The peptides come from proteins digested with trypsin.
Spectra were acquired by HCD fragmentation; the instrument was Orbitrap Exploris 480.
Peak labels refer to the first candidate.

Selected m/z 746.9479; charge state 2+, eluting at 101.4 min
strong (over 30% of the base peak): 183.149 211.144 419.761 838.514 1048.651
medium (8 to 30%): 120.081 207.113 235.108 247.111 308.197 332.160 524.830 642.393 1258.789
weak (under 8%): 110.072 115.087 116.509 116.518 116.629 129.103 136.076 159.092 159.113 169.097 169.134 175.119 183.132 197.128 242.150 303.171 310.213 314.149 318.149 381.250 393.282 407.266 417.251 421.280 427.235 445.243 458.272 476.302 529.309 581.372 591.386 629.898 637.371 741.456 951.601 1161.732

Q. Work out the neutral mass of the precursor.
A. First m/z − 1.00728, then × 2: 1491.881 Da.

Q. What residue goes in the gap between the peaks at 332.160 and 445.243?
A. The peaks are 113.083 apart, matching leucine or isoleucine (L/I) with residue mass 113.084.

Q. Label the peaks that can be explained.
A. {"175.119": "y1", "458.272": "y4", "529.309": "y5", "642.393": "y6", "741.456": "y7", "838.514": "y8", "419.761": "y8(2+)", "951.601": "y9", "476.302": "y9(2+)", "1048.651": "y10", "524.830": "y10(2+)", "1161.732": "y11", "581.372": "y11(2+)", "1258.789": "y12", "629.898": "y12(2+)", "235.108": "b2", "332.160": "b3", "445.243": "b4", "314.149": "b3-18", "427.235": "b4-18", "637.371": "b6-18", "207.113": "a2", "417.251": "a4", "169.097": "int(AP)", "169.134": "int(PV-28)", "183.149": "int(PL-28)", "197.128": "int(PV)", "211.144": "int(PL)", "308.197": "int(PLP)", "310.213": "int(LPV)", "381.250": "int(PVIA)", "407.266": "int(PLPV)", "421.280": "int(PLPL)", "591.386": "int(PLPVIA)", "120.081": "Imm-F"}

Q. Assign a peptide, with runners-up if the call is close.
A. SFPLPLPVIAPSVR, 99%

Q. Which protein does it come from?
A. Transcriptional regulator, DeoR family (Pden_4174, A1B9P4), residues 166 to 179.

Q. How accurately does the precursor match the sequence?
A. The mass error is -0.1 ppm, as the calculated m/z is 746.9479.